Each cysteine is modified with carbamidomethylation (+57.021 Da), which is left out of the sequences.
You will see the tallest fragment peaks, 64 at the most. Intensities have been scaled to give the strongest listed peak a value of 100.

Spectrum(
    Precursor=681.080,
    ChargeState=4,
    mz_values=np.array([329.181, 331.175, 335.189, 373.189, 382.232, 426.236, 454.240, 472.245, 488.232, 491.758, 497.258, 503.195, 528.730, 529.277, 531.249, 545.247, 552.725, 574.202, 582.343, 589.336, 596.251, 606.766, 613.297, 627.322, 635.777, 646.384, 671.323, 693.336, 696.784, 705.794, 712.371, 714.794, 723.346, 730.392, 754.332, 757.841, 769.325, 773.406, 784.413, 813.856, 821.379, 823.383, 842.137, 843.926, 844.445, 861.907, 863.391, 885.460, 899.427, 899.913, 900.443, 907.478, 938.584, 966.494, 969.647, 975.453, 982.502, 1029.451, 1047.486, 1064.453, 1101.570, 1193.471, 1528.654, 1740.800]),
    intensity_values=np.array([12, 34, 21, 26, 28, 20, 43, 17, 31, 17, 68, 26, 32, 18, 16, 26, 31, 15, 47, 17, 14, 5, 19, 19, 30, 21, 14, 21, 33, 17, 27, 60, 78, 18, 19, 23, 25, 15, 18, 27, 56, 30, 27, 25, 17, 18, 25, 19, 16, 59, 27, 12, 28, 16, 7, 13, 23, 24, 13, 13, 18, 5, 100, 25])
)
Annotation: 335.189 y3, 472.245 y4, 723.346 y6, 714.794 y11^2, 382.232 b3, 497.258 b4, 982.502 b9, 454.240 y4-H2O, 705.794 y11-H2O^2, 861.907 y14-NH3^2, 1047.486 y18-H2O^2, 907.478 b8-H2O, 373.189 int. LVC
Proposed peptide: [Delta:H(2)C(2)]-ILEDLDSLGVLVCYMHNHNHSTK [0.40]
Measured neutral mass: 2720.291 Da

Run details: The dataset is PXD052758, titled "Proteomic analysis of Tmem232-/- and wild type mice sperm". Sampled organism(s): Mus musculus. enzyme=trypsin. MS used: timsTOF Pro. Charge deconvolution was applied to those fragments whose charge was readable.